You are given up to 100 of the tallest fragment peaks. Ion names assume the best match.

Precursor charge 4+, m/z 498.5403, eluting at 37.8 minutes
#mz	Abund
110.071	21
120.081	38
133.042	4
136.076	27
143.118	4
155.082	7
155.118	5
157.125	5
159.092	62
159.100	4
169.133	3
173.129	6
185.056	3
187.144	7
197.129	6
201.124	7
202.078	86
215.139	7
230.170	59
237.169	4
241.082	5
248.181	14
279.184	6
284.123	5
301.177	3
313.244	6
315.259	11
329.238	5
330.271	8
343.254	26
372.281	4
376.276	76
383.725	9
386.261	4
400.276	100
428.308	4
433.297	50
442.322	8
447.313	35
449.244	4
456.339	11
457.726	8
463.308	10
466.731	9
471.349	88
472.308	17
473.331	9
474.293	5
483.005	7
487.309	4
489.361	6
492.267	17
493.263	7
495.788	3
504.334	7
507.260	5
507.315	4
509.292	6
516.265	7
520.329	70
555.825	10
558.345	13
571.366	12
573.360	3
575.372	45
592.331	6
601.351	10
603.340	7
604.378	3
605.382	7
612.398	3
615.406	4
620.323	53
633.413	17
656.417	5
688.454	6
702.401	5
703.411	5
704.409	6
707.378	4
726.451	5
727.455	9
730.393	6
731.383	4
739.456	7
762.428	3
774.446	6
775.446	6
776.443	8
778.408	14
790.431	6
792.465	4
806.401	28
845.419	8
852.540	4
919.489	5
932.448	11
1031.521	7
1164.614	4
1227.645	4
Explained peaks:
376.28 → y1
520.33 → y3
230.17 → tag ion
433.30 → y2
472.31 → b2
633.41 → y4
932.45 → b6
601.35 → b3
466.73 → b6++
845.42 → b5
457.73 → b6-H2O++
1031.52 → b7
516.27 → b7++
730.39 → b4
507.26 → b7-H2O++
702.40 → a4
615.41 → y4-H2O
1227.65 → b9-H2O
301.18 → b3++
573.36 → a3
Rank 1: NK(+229.16)EEDSVLTILSGK(+229.16)
Probability correct: 99%
Mods: a TMT 6/10/11-plex tag on K2 and a TMT 6/10/11-plex tag on K14 | Molecular formula: C81[13C]8H153N19[15N]2O29 | Share of listed intensity explained: 27% | Cleavages seen: 10 of 13 | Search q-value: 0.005 | Protein match: LysM peptidoglycan-binding domain-containing protein (EU348_16130, A0A411DQH9) | Protein positions: 260-273 | Neutral mass: 1990.132 Da

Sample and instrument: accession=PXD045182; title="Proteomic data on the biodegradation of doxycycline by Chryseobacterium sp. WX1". The sample comes from Chryseobacterium sp. P567. Proteins were cut into peptides with trypsin. Peptides were fragmented with HCD and the spectra were recorded on Orbitrap Exploris 480.